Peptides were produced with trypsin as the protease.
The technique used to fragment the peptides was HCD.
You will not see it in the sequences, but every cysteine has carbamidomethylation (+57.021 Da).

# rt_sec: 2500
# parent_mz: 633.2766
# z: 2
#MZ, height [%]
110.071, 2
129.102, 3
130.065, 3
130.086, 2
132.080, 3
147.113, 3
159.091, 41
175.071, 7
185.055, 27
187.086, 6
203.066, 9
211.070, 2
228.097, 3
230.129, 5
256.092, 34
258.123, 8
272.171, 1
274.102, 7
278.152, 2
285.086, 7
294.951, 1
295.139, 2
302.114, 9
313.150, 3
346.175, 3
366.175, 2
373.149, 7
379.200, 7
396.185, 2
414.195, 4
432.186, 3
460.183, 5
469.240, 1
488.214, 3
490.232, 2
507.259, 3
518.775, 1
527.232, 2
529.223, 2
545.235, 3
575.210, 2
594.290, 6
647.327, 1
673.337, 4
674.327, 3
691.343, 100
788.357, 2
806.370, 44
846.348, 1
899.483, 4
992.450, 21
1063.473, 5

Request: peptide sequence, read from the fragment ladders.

With a charge of 2+, the precursor at m/z 633.2766 amounts to 1264.539 Da as a neutral molecule.

y ions read from the C-terminal end; the starting point is water plus a proton (19.018):
y1 147.113: +128.095 = K
y2 278.152: +131.039 = M
y3 379.200: +101.048 = T
y4 507.259: +128.059 = Q
y5 594.290: +87.031 = S
y6 691.343: +97.053 = P
y7 806.370: +115.027 = D
y8 992.450: +186.080 = W
What remains between the final y ion and the whole peptide (MH+)? 273.10 = a gap that could be C(+57.02) + L/I, or S + W

b-ion ladder, read starting at the N-terminus, from a single proton (1.007):
b2 203.066: +202.059 = a gap that could be A + M, or D + S
b3 274.102: +71.036 = A
b4 460.183: +186.081 = W
b5 575.210: +115.027 = D

So far the sequence reads <gap 202.059>AWDPSQTMK, with masses in place of the unread parts.

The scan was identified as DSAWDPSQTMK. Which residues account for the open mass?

DS weighs 202.059, for the gap of 202.059.
The peptide's calculated mass is 1264.539 Da.

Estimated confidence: secure, 99%
Fragment matches: 129.102: y1-H2O, 130.086: y1-NH3, 147.113: y1, 159.091: Imm-W, 175.071: a2, 185.055: b2-H2O, 203.066: b2, 230.129: int. AW-CO, 256.092: b3-H2O, 258.123: int. AW, 274.102: b3, 278.152: y2, 295.139: int. PSQ-H2O, 302.114: int. WD, 313.150: int. PSQ, 346.175: y6²⁺, 373.149: int. AWD, 379.200: y3, 414.195: int. PSQT, 432.186: a4, 460.183: b4, 488.214: y8-NH3²⁺, 490.232: y4-NH3, 507.259: y4, 545.235: int. PSQTM, 575.210: b5, 594.290: y5, 673.337: y6-H2O, 691.343: y6, 788.357: y7-H2O, 806.370: y7, 992.450: y8